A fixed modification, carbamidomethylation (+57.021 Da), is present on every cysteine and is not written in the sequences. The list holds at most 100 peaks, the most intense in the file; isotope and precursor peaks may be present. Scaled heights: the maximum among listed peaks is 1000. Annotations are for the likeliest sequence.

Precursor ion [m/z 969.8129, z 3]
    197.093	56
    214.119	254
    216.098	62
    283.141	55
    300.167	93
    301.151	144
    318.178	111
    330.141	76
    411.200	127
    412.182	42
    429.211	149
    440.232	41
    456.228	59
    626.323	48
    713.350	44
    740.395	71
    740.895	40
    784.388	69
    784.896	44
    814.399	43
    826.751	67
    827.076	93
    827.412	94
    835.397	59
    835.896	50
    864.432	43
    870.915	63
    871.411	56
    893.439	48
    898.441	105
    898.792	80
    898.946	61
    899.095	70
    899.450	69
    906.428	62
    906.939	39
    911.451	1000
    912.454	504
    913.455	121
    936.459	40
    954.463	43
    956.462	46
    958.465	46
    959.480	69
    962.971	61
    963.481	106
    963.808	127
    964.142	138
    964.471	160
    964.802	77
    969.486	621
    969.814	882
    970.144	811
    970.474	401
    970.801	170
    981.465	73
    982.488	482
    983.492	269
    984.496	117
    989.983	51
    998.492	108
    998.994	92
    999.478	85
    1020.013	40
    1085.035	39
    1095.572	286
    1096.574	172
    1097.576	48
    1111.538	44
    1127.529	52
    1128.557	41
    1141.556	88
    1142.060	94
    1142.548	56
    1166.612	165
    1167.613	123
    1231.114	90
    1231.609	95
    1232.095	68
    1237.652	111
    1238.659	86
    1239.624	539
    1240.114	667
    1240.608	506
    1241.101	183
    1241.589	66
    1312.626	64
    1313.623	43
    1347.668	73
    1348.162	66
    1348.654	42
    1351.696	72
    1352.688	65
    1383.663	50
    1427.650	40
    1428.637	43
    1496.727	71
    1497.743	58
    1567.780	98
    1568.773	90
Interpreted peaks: 440.232 y3 +HQR, 626.323 y4 +W, 713.350 y5 +S, 814.399 y6 +T, 911.451 y7 +P, 456.228 y7^2, 982.488 y8 +A, 1095.572 y9 +L, 1166.612 y10 +A, 1237.652 y11 +A, 1351.696 y12 +N, 740.395 y13^2 +K, 898.441 y16^2 +SND, 1020.013 y18^2 +KD, 1141.556 y20^2 +NE, 1239.624 y22^2 +PV, 936.459 y25^3 +NSQ, 214.119 b2 +VN, 301.151 b3 +S, 429.211 b4 +Q, 1111.538 b10, 1312.626 b12 +SN, 1427.650 b13 +D, 835.397 b15^2 +KN, 870.915 b16^2 +A, 906.428 b17^2 +A, 962.971 b18^2 +L, 998.492 b19^2 +A, 893.439 y7-H2O, 1231.114 y22-NH3^2, 197.093 b2-NH3, 283.141 b3-H2O, 411.200 b4-H2O, 412.182 b4-NH3, 954.463 b18-NH3^2, 989.983 b19-NH3^2, 963.481 parent-H2O^3, 969.486 parent^3, 216.098 int SQ, 330.141 int NSQ, 740.895 y13^2 13C, 835.896 b15^2 13C, 871.411 b16^2 13C, 898.946 y16^2 13C, 899.450 y16^2 13C2, 912.454 y7 13C, 913.455 y7 13C2, 963.808 parent-H2O^3 13C, 964.142 parent-H2O^3 13C2, 964.471 parent-H2O^3 13C3, 969.814 parent^3 13C, 970.144 parent^3 13C2, 970.474 parent^3 13C3, 983.492 y8 13C, 984.496 y8 13C2, 998.994 b19^2 13C, 1096.574 y9 13C, 1097.576 y9 13C2, 1142.060 y20^2 13C, 1167.613 y10 13C, 1231.609 y22-NH3^2 13C, 1238.659 y11 13C, 1313.623 b12 13C, 1352.688 y12 13C
Sequence: VNSQPVNEKDSNDKNAALAPTSWHQR at M+1
Confidence: 90%
Modifications: none | Elemental formula: C122H192N40O43 | Intensity explained: 74% | Species: Homo sapiens | Neutral mass: 2906.417 Da (M+1 peak)

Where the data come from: Material from Homo sapiens was analysed. The proteins had been digested by trypsin. The fragments were produced by HCD.